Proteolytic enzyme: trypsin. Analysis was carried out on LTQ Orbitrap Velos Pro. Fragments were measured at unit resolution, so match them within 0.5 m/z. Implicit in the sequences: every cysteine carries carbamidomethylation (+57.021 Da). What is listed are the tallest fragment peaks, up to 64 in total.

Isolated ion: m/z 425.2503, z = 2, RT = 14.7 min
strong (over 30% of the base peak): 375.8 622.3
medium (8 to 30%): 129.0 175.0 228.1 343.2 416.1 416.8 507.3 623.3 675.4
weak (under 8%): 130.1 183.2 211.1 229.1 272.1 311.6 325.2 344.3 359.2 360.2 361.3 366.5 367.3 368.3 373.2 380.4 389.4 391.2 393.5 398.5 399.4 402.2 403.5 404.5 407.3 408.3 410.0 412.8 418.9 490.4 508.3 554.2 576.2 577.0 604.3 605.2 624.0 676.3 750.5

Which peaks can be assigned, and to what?
175.0  y(1)
360.2  y(3)
507.3  y(4)
622.3  y(5)
750.5  y(6)
375.8  y(6)++
228.1  b(2)
343.2  b(3)
675.4  b(6)
211.1  b(2)-NH3
416.1  p-H2O++
361.3  y(3) 13C
508.3  y(4) 13C
623.3  y(5) 13C
676.3  b(6) 13C

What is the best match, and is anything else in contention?
VKDFGKR (prob. 99%)

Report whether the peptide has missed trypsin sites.
2, namely after K2 and K6.

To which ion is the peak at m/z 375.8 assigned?
The ion y(6)++ accounts for m/z 375.8: the last 6 residues (KDFGKR), charge 2+.

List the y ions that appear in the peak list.
y1, y3, y4, y5 and y6.

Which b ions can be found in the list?
b2, b3 and b6.